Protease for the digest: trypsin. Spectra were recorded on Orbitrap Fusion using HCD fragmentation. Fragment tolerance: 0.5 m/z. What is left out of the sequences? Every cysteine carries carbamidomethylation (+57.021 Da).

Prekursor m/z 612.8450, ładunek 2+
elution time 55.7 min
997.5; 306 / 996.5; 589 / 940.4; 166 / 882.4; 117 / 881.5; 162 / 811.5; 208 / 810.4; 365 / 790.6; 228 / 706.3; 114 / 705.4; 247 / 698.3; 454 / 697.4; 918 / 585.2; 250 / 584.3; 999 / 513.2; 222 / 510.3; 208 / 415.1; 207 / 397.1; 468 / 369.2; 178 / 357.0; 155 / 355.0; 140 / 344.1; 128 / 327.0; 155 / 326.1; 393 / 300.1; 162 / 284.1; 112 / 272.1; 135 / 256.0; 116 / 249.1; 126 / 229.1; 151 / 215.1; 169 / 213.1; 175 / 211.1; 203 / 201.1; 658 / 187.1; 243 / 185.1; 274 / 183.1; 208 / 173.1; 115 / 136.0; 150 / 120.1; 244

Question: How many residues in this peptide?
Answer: The peptide is 11 residues long.

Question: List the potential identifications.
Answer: EVDALIAQLSR(+10)
Certainty: 99%

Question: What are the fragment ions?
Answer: [(584.3, "y5"), (697.4, "y6"), (201.1, "a2"), (996.5, "y9"), (397.1, "b4-H2O"), (698.3, "y6 isotope"), (326.1, "b3-H2O"), (810.4, "y7"), (997.5, "y9 isotope"), (185.1, "y1"), (585.2, "y5 isotope"), (513.2, "y4"), (510.3, "b5-H2O"), (811.5, "y7 isotope"), (415.1, "b4"), (211.1, "b2-H2O"), (881.5, "y8"), (229.1, "b2"), (272.1, "y2"), (344.1, "b3"), (882.4, "y8 isotope")]

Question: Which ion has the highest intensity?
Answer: The m/z 584.3 peak is y5, meaning the last 5 residues (AQLSR), charge 1+.

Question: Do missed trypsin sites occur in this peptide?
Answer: None were missed.

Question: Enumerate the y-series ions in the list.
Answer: y1, y2, y4, y5, y6, y7, y8 and y9.